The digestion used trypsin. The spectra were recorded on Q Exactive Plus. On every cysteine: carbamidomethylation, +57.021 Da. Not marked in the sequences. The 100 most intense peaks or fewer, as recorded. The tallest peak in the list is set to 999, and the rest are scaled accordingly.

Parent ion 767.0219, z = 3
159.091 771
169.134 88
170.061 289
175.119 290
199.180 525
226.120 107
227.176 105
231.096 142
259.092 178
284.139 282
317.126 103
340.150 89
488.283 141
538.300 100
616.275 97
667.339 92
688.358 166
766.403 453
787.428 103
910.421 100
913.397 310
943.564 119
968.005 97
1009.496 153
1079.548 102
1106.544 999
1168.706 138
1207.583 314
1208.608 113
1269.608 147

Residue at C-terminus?
R, that is, arginine.

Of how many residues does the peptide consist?
The peptide is 19 residues long.

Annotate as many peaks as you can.
y1 +R: 175.119
y4 +LYS: 538.300
y5 +E: 667.339
y7 +NE: 910.421
y8 +V: 1009.496
y9 +P: 1106.544
y10 +Y: 1269.608
b3 +CGV: 317.126
b6 +ALD: 616.275
int(EE-28): 231.096
int(EE): 259.092
int(PW): 284.139
imm. W: 159.091

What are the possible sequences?
CGVALDPWMYPVNEELYSR - 0.99